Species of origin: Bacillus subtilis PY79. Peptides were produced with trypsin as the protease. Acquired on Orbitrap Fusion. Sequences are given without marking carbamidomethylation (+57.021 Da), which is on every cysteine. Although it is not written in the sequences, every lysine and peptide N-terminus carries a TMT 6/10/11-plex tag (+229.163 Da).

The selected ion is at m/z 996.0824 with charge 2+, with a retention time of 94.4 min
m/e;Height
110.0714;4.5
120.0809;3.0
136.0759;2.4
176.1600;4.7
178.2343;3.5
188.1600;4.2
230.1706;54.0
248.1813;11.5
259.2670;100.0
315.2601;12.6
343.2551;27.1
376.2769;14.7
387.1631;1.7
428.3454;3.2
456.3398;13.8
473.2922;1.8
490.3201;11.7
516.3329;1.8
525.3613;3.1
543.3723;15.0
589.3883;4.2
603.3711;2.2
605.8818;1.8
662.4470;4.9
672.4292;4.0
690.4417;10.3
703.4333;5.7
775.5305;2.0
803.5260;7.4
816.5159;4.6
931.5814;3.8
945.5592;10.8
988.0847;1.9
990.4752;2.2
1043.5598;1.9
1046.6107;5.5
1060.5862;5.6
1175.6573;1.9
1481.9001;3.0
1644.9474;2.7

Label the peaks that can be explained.
376.2769: y1, 490.3201: y2, 589.3883: y3, 703.4333: y4, 816.5159: y5, 945.5592: y6, 1060.5862: y7, 343.2551: b1, 456.3398: b2, 543.3723: b3, 690.4417: b4, 803.5260: b5, 931.5814: b6, 1046.6107: b7, 1175.6573: b8, 473.2922: y2-NH3, 1043.5598: y7-NH3, 525.3613: b3-H2O, 672.4292: b4-H2O, 315.2601: a1, 428.3454: a2, 662.4470: a4, 775.5305: a5, 120.0809: imm. F, 230.1706: cleaved tag

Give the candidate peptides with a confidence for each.
LISFLQN(deam)ELNVNK, probability 99%

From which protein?
Isocitrate dehydrogenase [NADP] (icd, P39126), residues 166 to 178.

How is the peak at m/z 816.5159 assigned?
The peak at m/z 816.5159 belongs to y5, i.e. the last 5 residues (LNVNK), charge 1+.

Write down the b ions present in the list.
b1, b2, b3, b4, b5, b6, b7 and b8.

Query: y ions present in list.
y1, y2, y3, y4, y5, y6 and y7.